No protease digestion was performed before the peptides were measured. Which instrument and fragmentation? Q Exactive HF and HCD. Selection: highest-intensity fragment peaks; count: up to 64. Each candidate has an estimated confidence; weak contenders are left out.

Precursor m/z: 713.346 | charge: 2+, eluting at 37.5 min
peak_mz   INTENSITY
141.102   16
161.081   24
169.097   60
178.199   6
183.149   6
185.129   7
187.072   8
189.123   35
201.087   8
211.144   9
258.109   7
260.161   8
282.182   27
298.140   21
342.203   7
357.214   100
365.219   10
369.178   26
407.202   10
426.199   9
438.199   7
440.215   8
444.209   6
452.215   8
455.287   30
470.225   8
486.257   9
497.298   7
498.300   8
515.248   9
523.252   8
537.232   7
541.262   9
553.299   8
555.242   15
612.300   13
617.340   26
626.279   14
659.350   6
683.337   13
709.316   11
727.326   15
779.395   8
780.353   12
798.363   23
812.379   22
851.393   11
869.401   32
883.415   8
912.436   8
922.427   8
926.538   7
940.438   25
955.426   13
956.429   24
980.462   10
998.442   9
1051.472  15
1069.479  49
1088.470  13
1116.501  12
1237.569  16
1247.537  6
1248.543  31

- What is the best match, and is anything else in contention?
  ADAPAEATAAAEPALG
Posterior probability: 99%

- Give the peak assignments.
  189.123 y2
260.161 y3
357.214 y4
486.257 y5
187.072 b2
258.109 b3
426.199 b5
555.242 b6
626.279 b7
727.326 b8
798.363 b9
869.401 b10
940.438 b11
1069.479 b12
1237.569 b14
537.232 b6-H2O
709.316 b8-H2O
780.353 b9-H2O
851.393 b10-H2O
922.427 b11-H2O
1051.472 b12-H2O
141.102 internal-AP-CO
169.097 internal-AP
185.129 internal-AL
201.087 internal-AE
282.182 internal-PAL
298.140 internal-PAE
369.178 internal-APAE
470.225 internal-PAEAT
541.262 internal-PAEATA

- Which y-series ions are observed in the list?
  y2, y3, y4 and y5.

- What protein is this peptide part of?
  40S ribosomal protein S12 (LOC112293938, A0A2K1J7M8), residues 9 to 24.

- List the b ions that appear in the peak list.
  b2, b3, b5, b6, b7, b8, b9, b10, b11, b12 and b14.